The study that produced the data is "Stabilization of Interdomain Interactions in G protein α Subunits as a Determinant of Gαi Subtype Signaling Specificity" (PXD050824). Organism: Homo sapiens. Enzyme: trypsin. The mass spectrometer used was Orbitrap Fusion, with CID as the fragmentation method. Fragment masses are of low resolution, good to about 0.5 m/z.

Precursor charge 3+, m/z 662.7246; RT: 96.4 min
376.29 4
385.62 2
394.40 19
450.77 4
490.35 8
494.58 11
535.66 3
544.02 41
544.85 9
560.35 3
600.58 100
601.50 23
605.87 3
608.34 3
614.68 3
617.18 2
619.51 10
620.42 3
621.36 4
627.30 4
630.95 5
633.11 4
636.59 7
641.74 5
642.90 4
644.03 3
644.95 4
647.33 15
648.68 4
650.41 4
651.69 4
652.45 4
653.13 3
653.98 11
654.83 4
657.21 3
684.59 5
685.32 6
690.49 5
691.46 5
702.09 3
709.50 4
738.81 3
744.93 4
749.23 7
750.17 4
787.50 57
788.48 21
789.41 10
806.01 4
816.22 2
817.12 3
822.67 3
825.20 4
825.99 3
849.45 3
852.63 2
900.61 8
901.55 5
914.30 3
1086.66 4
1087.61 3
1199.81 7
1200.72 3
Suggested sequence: [+229.1629]-RAGVTC[+57.0215]IVLPAENK[+229.1629]
Estimated confidence: 99%
Modified residues: a TMT 6/10/11-plex tag on the N-terminus, carbamidomethylation on C6 and a TMT 6/10/11-plex tag on K14
Elemental formula: C81[13C]8H154N22[15N]2O24S
Precursor error: +1.1 ppm
Share of listed intensity explained: 60%
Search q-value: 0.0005
Protein: Lon protease homolog, mitochondrial (LONP1, P36776)
Residues: 904-917
Taxon: Homo sapiens
Observed mass: 1985.152 Da
Order not fixed by the main ion series: R1-I7
Ions assigned: b9++ at 600.58; y5+ at 787.50; b8++ at 544.02; y5+ isotope at 788.48; y5++ at 394.40; b7++ at 494.58; y3+ at 619.51; y2+ at 490.35; y6+ at 900.61; b9+ at 1199.81; y4+ at 690.49; y6+ isotope at 901.55; b11++ at 684.59; b13++ at 806.01; b8+ at 1086.66; y1+ at 376.29; y3+ isotope at 620.42; b9+ isotope at 1200.72; b8+ isotope at 1087.61